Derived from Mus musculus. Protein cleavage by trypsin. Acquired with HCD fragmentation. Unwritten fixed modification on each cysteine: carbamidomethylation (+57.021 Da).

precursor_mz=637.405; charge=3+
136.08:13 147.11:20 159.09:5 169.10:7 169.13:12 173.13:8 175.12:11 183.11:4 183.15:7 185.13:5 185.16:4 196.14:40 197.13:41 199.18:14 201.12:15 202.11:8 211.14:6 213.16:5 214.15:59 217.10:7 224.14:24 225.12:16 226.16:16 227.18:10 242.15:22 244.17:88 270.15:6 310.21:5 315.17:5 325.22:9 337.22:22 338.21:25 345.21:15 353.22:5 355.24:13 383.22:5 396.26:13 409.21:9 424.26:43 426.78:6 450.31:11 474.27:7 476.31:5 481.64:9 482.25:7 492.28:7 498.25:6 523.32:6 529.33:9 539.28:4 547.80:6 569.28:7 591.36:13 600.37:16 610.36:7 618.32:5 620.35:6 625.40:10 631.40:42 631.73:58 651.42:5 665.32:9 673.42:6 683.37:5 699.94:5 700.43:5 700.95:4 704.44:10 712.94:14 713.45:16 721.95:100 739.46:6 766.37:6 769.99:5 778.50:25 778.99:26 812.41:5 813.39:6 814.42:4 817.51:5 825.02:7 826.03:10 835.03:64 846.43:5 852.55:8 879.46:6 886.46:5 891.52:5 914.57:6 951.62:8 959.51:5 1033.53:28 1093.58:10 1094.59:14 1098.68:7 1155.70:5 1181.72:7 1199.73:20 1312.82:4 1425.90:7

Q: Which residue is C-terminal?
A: It is lysine (K).

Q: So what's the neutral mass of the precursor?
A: Mass (neutral) 1909.193 Da, computed as (m/z − 1.00728) × 3.

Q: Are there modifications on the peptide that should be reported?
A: Nope.

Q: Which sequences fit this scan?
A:
- QILLPFRKPLIVFTPK	99%

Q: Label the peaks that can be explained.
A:
m/z 147.11: y1
m/z 183.15: int(LP-CO)
m/z 185.16: int(IV-CO)
m/z 199.18: int(IL-CO)
m/z 211.14: int(LP)
m/z 213.16: int(IV)
m/z 214.15: a2
m/z 224.14: b2-H2O
m/z 225.12: b2-NH3
m/z 226.16: y2-H2O
m/z 227.18: int(IL)
m/z 242.15: b2
m/z 244.17: y2
m/z 337.22: b3-H2O
m/z 338.21: b3-NH3
m/z 345.21: y3
m/z 355.24: b3
m/z 450.31: b4-H2O
m/z 474.27: y4-H2O
m/z 492.28: y4
m/z 529.33: int(PFRK)
m/z 631.40: precursor-H2O+++
m/z 631.73: precursor-NH3+++
m/z 651.42: b11-H2O++
m/z 673.42: y11++
m/z 704.44: y6
m/z 712.94: y12-H2O++
m/z 713.45: y12-H2O++ 13C
m/z 721.95: y12++
m/z 739.46: int(PFRKPL)
m/z 778.50: y13++
m/z 825.02: b14-H2O++
m/z 826.03: y14-H2O++
m/z 835.03: y14++
m/z 914.57: y8

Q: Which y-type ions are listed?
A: y1, y2, y3, y4, y6, y8, y11, y12, y13 and y14.

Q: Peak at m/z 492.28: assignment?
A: The peak at m/z 492.28 comes from y4, that is, the last 4 residues (FTPK), charge 1+.